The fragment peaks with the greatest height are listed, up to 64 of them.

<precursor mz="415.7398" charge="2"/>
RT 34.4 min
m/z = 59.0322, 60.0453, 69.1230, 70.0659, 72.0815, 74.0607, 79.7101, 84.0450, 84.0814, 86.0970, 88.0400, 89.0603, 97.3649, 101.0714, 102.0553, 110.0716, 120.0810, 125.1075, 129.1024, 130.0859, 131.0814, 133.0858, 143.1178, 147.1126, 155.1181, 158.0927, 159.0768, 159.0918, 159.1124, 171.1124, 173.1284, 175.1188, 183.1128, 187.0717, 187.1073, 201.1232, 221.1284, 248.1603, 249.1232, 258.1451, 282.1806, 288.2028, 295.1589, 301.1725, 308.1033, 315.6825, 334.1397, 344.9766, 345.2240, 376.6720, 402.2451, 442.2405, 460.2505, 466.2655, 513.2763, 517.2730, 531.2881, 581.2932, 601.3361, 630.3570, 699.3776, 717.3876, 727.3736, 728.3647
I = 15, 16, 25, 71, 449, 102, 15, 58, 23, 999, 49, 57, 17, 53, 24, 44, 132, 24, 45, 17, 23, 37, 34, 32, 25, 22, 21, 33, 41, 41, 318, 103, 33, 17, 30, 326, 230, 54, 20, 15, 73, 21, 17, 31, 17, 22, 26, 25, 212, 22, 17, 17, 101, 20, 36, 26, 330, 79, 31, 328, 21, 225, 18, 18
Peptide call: LSVADGLR
Conf.: secure
Close rivals: -
PTMs: none
Chemical formula: C35H63N11O12
Precursor error: -0.9 ppm
Explained intensity: 72%
From protein: GTPase Der (der, A1B4S0)
Species: Paracoccus denitrificans
Measured neutral mass: 829.465 Da
Residues whose order the peaks leave open: none
Fragment assignments: 175.1188 is y1, 288.2028 is y2, 345.2240 is y3, 460.2505 is y4, 531.2881 is y5, 630.3570 is y6, 315.6825 is y6^2, 717.3876 is y7, 201.1232 is b2, 158.0927 is y1-17, 442.2405 is y4-18, 513.2763 is y5-18, 699.3776 is y7-18, 183.1128 is b2-18, 282.1806 is b3-18, 173.1284 is a2, 143.1178 is VA-28 internal, 159.0768 is AD-28 internal, 159.1124 is SV-28 internal, 171.1124 is VA internal, 187.0717 is AD internal, 187.1073 is SV internal, 258.1451 is SVA internal, 60.0453 is S immonium, 72.0815 is V immonium, 86.0970 is L/I immonium, 88.0400 is D immonium

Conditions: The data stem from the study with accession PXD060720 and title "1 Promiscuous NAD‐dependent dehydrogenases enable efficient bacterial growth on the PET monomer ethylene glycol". Organism of origin: Paracoccus denitrificans SD1. The sample: material: cells. Cleavage enzyme: trypsin. Instrument and fragmentation method: Orbitrap Exploris 480, HCD.